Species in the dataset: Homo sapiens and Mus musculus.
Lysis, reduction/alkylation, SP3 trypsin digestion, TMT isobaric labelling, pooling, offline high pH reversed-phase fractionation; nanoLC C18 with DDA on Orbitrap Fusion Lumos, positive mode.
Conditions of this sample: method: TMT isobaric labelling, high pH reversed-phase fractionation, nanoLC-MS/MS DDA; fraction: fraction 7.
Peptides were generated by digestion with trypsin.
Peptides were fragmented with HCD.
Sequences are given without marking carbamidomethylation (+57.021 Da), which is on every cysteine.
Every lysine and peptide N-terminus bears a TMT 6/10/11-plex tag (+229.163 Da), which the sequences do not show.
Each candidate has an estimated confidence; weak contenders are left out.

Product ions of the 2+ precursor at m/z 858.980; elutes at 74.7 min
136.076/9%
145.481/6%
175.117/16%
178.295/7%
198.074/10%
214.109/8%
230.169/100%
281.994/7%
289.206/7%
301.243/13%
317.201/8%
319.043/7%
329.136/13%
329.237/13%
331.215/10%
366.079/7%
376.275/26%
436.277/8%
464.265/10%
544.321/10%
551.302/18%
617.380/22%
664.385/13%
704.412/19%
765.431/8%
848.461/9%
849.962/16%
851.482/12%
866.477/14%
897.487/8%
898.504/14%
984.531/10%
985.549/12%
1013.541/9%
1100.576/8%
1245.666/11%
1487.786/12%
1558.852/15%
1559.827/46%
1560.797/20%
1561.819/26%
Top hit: SFSLTTFSPSGK
ID confidence: near certain, 99%
Modifications: only the fixed ones
Calculated monoisotopic mass: 1715.9500 Da
Share of listed intensity explained: 49%
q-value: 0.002
Measured neutral mass: 1715.945 Da
Fragment ions: 230.17 tag ion | 376.28 y1 | 617.38 y4 | 704.41 y5 | 551.30 b3 | 866.48 b6 | 664.39 b4 | 985.55 a7 | 851.48 y6 | 464.27 b2 | 848.46 b6-H2O | 1013.54 b7 | 317.20 b1 | 1100.58 b8 | 765.43 b5 | 436.28 a2 | 289.21 a1